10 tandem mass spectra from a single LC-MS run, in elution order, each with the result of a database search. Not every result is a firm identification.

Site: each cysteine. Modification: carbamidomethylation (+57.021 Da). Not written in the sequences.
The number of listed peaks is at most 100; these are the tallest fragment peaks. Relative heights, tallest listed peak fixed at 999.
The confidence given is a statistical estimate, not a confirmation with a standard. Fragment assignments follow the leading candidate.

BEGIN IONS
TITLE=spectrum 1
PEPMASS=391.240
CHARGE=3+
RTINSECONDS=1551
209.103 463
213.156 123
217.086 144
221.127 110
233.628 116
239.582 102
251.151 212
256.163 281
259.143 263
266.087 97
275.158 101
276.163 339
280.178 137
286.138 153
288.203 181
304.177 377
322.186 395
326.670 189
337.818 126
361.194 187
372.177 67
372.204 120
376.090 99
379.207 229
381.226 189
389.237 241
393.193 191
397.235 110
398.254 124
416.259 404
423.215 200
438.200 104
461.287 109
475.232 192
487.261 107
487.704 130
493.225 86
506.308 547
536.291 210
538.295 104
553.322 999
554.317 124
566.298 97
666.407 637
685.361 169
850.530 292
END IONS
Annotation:
| m/z | ion |
|---|---|
| 288.20 | y2 |
| 416.26 | y3 |
| 553.32 | y4 |
| 666.41 | y5 |
| 850.53 | y7 |
| 209.10 | b2 |
| 322.19 | b3 |
| 506.31 | b5 |
| 398.25 | y3-H2O |
| 536.29 | y4-NH3 |
| 304.18 | b3-H2O |
| 251.15 | int(LH) |
| 379.21 | int(LHQ) |
Candidate sequences:
  HALALLHQIR, probability 99%
Elemental formula: C53H90N18O12
Matched intensity: 51%
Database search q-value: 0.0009
Protein: Coatomer subunit gamma (At4g34450, Q0WW26)
Neutral mass: 1170.698 Da

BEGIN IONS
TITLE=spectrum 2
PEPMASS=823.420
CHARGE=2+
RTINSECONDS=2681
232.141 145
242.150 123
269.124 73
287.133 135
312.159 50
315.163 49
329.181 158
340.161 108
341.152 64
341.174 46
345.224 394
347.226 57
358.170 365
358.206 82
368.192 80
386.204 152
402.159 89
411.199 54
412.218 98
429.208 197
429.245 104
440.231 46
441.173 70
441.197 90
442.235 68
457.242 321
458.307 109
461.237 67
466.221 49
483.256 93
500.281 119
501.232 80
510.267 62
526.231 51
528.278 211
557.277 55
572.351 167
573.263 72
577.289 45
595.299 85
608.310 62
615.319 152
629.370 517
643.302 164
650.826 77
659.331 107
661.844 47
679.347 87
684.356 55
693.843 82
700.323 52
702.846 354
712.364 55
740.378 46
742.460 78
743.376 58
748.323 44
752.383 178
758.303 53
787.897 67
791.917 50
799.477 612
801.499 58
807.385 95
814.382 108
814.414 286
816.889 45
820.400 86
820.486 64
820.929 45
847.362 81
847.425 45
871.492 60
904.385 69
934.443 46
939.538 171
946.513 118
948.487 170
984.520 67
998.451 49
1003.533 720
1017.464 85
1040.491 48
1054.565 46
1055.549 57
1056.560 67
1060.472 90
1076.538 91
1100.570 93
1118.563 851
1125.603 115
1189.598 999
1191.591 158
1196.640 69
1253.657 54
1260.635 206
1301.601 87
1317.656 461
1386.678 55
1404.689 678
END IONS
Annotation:
| m/z | ion |
|---|---|
| 232.14 | y2 |
| 345.22 | y3 |
| 458.31 | y4 |
| 572.35 | y5 |
| 629.37 | y6 |
| 742.46 | y7 |
| 799.48 | y8 |
| 946.51 | y9 |
| 1003.53 | y10 |
| 1118.56 | y11 |
| 1189.60 | y12 |
| 595.30 | y12++ |
| 1260.64 | y13 |
| 1317.66 | y14 |
| 659.33 | y14++ |
| 1404.69 | y15 |
| 702.85 | y15++ |
| 752.38 | y16++ |
| 787.90 | y17++ |
| 242.15 | b3 |
| 329.18 | b4 |
| 386.20 | b5 |
| 457.24 | b6 |
| 528.28 | b7 |
| 643.30 | b8 |
| 700.32 | b9 |
| 847.36 | b10 |
| 904.39 | b11 |
| 1017.46 | b12 |
| 1301.60 | b15 |
| 939.54 | y10-CH4SO |
| 1054.57 | y11-CH4SO |
| 1125.60 | y12-CH4SO |
| 1196.64 | y13-CH4SO |
| 1253.66 | y14-CH4SO |
| 650.83 | y14-NH3++ |
| 1386.68 | y15-H2O |
| 693.84 | y15-H2O++ |
| 743.38 | y16-H2O++ |
| 368.19 | b5-H2O |
| 510.27 | b7-H2O |
| 358.21 | a5 |
| 429.25 | a6 |
| 500.28 | a7 |
| 814.41 | precursor-H2O++ |
| 287.13 | int(SGAA) |
| 315.16 | int(AVSG) |
Candidate sequences:
  AAVSGAADGM(ox)GLGNILGR, probability 99%
Elemental formula: C67H116N22O24S
Matched intensity: 70%
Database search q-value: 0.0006
Neutral mass: 1644.825 Da

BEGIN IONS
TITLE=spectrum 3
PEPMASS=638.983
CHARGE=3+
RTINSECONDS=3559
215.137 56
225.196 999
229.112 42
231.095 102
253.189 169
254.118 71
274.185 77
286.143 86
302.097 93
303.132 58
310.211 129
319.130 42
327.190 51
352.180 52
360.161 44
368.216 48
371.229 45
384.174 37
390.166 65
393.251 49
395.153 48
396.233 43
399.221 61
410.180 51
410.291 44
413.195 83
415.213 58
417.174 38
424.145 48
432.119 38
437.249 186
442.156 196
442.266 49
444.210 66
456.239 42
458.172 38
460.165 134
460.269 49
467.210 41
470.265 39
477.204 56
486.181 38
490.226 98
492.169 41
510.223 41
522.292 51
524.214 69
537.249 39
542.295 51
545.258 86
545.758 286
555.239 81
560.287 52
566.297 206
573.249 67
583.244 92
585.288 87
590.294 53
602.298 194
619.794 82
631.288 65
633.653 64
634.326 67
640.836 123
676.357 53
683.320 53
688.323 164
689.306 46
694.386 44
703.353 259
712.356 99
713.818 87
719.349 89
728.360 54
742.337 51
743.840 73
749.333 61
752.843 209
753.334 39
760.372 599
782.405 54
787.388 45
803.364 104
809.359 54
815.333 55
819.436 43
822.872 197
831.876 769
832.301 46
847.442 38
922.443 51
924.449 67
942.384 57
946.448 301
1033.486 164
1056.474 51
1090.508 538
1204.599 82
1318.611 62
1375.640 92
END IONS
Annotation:
| m/z | ion |
|---|---|
| 274.19 | y2 |
| 437.25 | y3 |
| 566.30 | y4 |
| 703.35 | y5 |
| 352.18 | y5++ |
| 760.37 | y6 |
| 946.45 | y7 |
| 1033.49 | y8 |
| 1090.51 | y9 |
| 545.76 | y9++ |
| 602.30 | y10++ |
| 1318.61 | y11 |
| 1375.64 | y12 |
| 688.32 | y12++ |
| 752.84 | y13++ |
| 803.36 | y14++ |
| 831.88 | y15++ |
| 253.19 | b2 |
| 310.21 | b3 |
| 712.36 | b7 |
| 537.25 | y9-NH3++ |
| 743.84 | y13-H2O++ |
| 822.87 | y15-H2O++ |
| 393.25 | b4-H2O |
| 522.29 | b5-H2O |
| 225.20 | a2 |
| 302.10 | int(EGD) |
Candidate sequences:
  (+26)-LIGTEGDIGSWGHEYVR, probability 70%
  another sequence or form, probability 30%
Neutral mass: 1913.927 Da

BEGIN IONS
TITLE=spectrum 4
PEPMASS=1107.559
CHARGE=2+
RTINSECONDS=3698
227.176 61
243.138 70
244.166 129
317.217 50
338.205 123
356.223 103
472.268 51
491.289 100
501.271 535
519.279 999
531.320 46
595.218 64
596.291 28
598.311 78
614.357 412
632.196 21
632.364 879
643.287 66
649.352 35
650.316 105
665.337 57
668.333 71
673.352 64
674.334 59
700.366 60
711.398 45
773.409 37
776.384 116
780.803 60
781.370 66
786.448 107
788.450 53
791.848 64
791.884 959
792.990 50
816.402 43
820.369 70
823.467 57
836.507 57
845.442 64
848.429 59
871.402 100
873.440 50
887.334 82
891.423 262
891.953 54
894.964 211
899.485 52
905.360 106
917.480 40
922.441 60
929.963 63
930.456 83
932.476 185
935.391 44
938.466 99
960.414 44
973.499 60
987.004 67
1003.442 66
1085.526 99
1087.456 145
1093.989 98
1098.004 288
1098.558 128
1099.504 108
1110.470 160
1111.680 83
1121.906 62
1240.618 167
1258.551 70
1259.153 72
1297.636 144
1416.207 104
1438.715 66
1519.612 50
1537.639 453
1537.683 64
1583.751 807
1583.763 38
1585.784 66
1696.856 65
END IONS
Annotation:
| m/z | ion |
|---|---|
| 244.17 | y2 |
| 673.35 | y6 |
| 1240.62 | y11 |
| 1297.64 | y12 |
| 791.88 | y15++ |
| 848.43 | y16++ |
| 929.96 | y17++ |
| 243.14 | b2 |
| 356.22 | b3 |
| 519.28 | b4 |
| 632.36 | b5 |
| 786.45 | b7 |
| 917.48 | b8 |
| 338.21 | b3-H2O |
| 501.27 | b4-H2O |
| 614.36 | b5-H2O |
| 711.40 | b6-H2O |
| 899.49 | b8-H2O |
| 491.29 | a4 |
| 1098.56 | precursor-H2O++ |
| 227.18 | int(IL) |
Candidate sequences:
  (ac)-SILYIPGMGPLNNEDVTNPK, probability 30%
  another sequence or form, probability 70%
Neutral mass: 2213.103 Da

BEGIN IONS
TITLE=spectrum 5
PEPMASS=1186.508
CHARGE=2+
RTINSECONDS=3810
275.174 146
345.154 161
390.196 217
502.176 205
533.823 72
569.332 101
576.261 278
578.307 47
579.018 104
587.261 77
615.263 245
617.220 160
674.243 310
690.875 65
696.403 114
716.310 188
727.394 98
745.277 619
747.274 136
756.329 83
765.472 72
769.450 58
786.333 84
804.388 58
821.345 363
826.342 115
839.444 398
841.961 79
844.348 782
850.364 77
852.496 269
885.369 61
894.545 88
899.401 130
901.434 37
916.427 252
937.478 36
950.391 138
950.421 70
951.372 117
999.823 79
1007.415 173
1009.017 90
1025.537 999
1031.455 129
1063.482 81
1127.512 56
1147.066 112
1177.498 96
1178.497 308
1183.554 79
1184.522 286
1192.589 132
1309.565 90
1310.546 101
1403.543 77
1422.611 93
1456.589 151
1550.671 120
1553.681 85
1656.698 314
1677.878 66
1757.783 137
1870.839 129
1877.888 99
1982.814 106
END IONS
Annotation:
| m/z | ion |
|---|---|
| 275.17 | y2 |
| 390.20 | y3 |
| 576.26 | y5 |
| 821.35 | y7 |
| 950.39 | y8 |
| 1063.48 | y9 |
| 1456.59 | y12 |
| 1656.70 | y14 |
| 1757.78 | y15 |
| 1870.84 | y16 |
| 502.18 | b4 |
| 615.26 | b5 |
| 716.31 | b6 |
| 916.43 | b8 |
| 1031.46 | b9 |
| 1309.57 | b11 |
| 1422.61 | b12 |
| 1982.81 | b17 |
| 899.40 | b8-NH3 |
| 1177.50 | precursor-H2O++ |
Candidate sequences:
  NEEELTSLDDYIENMGEN(deam)QK, probability 95%
Elemental formula: C97H150N24O43S
Matched intensity: 32%
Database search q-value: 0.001
Neutral mass: 2371.001 Da

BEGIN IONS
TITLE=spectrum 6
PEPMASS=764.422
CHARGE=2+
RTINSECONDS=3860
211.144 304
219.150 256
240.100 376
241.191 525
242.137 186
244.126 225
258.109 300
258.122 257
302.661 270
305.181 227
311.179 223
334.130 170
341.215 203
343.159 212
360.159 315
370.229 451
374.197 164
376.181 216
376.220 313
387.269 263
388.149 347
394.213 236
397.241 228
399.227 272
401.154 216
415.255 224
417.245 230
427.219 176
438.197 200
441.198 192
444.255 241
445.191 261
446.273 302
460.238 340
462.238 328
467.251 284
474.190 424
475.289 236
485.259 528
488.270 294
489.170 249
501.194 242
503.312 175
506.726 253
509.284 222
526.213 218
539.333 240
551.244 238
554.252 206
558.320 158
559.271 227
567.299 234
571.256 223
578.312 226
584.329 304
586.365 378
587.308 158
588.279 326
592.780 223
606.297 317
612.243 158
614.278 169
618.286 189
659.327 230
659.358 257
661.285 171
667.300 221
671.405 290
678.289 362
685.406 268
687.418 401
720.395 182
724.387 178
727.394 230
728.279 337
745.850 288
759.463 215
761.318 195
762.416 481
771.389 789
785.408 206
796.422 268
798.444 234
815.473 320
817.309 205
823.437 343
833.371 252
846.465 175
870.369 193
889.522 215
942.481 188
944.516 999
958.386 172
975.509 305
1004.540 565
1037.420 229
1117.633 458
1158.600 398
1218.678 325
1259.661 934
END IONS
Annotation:
| m/z | ion |
|---|---|
| 387.27 | y3 |
| 586.37 | y5 |
| 687.42 | y6 |
| 815.47 | y7 |
| 944.52 | y8 |
| 1158.60 | y10 |
| 1259.66 | y11 |
| 370.23 | b3 |
| 485.26 | b4 |
| 584.33 | b5 |
| 942.48 | b8 |
| 798.44 | y7-NH3 |
| 467.25 | b4-H2O |
| 241.19 | a2 |
| 445.19 | int(TDVE) |
Candidate sequences:
  (ac)-ILTDVEQTQALVR, probability 90%
Elemental formula: C66H114N18O23
Matched intensity: 23%
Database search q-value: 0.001
Neutral mass: 1526.829 Da

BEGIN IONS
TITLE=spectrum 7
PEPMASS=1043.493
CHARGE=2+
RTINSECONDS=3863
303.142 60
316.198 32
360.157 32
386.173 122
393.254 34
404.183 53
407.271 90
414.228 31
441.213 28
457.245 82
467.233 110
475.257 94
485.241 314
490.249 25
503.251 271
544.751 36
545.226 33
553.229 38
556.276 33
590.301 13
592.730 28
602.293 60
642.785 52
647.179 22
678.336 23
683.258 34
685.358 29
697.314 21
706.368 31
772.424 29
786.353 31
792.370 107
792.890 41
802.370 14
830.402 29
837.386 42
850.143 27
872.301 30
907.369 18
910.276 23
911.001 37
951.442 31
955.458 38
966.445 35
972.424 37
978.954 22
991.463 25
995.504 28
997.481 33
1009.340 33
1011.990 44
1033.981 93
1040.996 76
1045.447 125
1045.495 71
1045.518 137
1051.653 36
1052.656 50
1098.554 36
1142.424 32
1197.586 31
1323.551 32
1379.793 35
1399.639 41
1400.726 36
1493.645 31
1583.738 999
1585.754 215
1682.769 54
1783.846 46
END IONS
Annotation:
| m/z | ion |
|---|---|
| 407.27 | y3 |
| 995.50 | y9 |
| 1197.59 | y11 |
| 1399.64 | y13 |
| 1583.74 | y15 |
| 792.37 | y15++ |
| 1682.77 | y16 |
| 1783.85 | y17 |
| 303.14 | b2 |
| 404.18 | b3 |
| 503.25 | b4 |
| 802.37 | b7 |
| 1493.65 | b15 |
| 590.30 | y11-H2O++ |
| 386.17 | b3-H2O |
| 485.24 | b4-H2O |
| 972.42 | b9-H2O |
| 475.26 | a4 |
Candidate sequences:
  (ac)-LM(ox)TVPSDSTTGSSGNWLFK, probability 90%
Elemental formula: C91H140N22O32S
Matched intensity: 51%
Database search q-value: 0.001
Protein: 26S proteasome non-ATPase regulatory subunit 2 homolog A (RPN1A, Q9SIV2)
Neutral mass: 2084.971 Da

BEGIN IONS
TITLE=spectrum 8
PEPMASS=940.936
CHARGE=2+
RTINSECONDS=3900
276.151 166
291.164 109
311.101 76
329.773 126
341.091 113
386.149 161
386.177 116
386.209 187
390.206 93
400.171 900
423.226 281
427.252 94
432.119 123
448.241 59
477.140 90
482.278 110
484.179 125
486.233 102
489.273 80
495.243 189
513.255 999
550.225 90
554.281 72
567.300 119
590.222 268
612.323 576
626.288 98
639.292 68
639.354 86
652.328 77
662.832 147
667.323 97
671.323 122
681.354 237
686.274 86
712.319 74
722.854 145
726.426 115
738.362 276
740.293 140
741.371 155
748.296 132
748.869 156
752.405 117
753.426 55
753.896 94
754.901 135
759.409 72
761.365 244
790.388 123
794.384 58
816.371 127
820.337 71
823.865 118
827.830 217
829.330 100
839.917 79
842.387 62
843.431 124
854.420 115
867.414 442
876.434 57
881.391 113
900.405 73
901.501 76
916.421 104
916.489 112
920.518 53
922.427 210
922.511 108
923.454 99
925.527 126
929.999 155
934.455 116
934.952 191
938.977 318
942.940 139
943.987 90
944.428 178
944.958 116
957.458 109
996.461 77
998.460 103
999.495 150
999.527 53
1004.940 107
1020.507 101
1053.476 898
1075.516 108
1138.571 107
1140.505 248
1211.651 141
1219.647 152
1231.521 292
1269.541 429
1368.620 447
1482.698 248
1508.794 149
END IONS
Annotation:
| m/z | ion |
|---|---|
| 276.15 | y2 |
| 423.23 | y3 |
| 639.29 | y5 |
| 738.36 | y6 |
| 867.41 | y7 |
| 996.46 | y8 |
| 1053.48 | y9 |
| 1140.51 | y10 |
| 1269.54 | y11 |
| 1368.62 | y12 |
| 400.17 | b3 |
| 513.26 | b4 |
| 612.32 | b5 |
| 741.37 | b6 |
| 495.24 | b4-H2O |
Candidate sequences:
  (ac)-IDELVESGEEVSEFEK, probability 90%
Elemental formula: C81H125N17O34
Matched intensity: 38%
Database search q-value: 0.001
Neutral mass: 1879.857 Da

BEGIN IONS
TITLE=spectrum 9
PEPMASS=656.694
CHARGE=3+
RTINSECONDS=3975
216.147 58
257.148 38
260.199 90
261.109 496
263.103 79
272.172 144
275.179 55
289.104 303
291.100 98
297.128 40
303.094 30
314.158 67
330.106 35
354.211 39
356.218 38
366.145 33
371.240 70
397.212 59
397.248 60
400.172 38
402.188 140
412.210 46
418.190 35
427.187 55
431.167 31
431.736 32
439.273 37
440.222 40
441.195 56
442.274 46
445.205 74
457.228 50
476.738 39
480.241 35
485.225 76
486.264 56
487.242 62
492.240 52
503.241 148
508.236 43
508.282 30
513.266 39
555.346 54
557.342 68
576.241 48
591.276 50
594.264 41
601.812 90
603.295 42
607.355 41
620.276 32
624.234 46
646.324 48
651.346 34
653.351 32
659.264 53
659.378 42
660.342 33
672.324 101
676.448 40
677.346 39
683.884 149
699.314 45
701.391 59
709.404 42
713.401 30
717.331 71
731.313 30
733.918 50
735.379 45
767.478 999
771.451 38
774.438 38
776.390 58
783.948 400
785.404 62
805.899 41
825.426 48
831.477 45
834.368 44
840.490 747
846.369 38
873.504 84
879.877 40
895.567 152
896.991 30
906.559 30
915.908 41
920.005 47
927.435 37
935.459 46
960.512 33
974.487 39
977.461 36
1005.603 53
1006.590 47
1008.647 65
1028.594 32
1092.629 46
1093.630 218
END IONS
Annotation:
| m/z | ion |
|---|---|
| 371.24 | y3 |
| 557.34 | y5 |
| 767.48 | y7 |
| 895.57 | y8 |
| 1008.65 | y9 |
| 683.88 | y12++ |
| 783.95 | y14++ |
| 840.49 | y15++ |
| 289.10 | b2 |
| 402.19 | b3 |
| 503.24 | b4 |
| 717.33 | b6 |
| 846.37 | b7 |
| 354.21 | y3-NH3 |
| 831.48 | y15-H2O++ |
| 896.99 | y16-H2O++ |
| 485.23 | b4-H2O |
| 699.31 | b6-H2O |
| 261.11 | a2 |
Candidate sequences:
  (+26)-MMLTVDENLKPLSVPVR, probability 85%
  another sequence or form, probability 15%
Matched intensity: 50%
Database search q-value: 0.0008
Protein: 26S proteasome non-ATPase regulatory subunit 2 homolog A (RPN1A, Q9SIV2)
Neutral mass: 1967.060 Da

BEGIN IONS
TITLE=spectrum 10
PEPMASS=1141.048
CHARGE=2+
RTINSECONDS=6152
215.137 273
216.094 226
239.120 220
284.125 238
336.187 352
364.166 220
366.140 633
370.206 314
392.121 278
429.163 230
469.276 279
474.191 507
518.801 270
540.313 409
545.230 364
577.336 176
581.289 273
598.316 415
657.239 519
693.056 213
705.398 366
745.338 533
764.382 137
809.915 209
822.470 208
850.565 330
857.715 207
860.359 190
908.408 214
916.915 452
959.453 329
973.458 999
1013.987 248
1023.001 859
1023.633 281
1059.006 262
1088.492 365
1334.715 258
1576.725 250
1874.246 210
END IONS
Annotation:
| m/z | ion |
|---|---|
| 336.19 | y3 |
| 577.34 | y5 |
| 705.40 | y6 |
| 216.09 | b2 |
| 474.19 | b4 |
| 545.23 | b5 |
| 745.34 | b7 |
| 860.36 | b8 |
| 1088.49 | b10 |
| 1576.73 | b14 |
| 469.28 | int(LVQQ) |
Candidate sequences:
  QSEEASIDDLM(ox)ELVQQIVAF, probability 90%
Elemental formula: C98H157N23O37S
Matched intensity: 27%
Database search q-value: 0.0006
Protein: 26S proteasome non-ATPase regulatory subunit 2 homolog A (RPN1A, Q9SIV2)
Neutral mass: 2280.081 Da

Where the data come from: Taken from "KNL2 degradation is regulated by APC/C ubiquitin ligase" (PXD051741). Origin (species): Arabidopsis thaliana. The sample: extract: IgG bead affinity purification, in-gel tryptic digest. Protease: trypsin. Mass spectrometer: maXis.